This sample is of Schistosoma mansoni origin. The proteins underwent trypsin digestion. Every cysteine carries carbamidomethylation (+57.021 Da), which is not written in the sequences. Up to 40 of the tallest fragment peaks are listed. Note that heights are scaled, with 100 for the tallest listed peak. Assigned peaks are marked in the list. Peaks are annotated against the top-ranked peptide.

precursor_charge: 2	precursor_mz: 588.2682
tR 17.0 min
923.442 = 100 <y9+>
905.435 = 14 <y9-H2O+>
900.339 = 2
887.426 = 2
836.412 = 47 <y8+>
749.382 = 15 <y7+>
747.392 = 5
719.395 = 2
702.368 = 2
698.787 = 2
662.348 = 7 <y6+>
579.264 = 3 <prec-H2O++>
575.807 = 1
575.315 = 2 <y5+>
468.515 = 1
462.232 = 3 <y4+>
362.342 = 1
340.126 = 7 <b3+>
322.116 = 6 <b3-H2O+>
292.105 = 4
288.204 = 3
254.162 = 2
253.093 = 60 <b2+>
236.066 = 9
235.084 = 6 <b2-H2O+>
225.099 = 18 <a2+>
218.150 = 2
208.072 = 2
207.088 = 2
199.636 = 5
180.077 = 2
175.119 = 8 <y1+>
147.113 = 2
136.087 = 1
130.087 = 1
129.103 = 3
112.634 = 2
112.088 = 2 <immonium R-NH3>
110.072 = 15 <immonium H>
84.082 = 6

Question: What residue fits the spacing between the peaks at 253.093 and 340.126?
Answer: Delta = 87.033; match: serine (S) (residue mass 87.032).

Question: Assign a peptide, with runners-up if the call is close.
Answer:
#1 DHSSSSLASER | 0.99

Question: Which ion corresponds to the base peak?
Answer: The identity of the m/z 923.442 peak is y9+: the last 9 residues (SSSSLASER), charge 1+.

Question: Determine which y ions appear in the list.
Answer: y1, y4, y5, y6, y7, y8 and y9.

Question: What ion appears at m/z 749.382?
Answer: The peak at m/z 749.382 is y7+: the last 7 residues (SSLASER), charge 1+.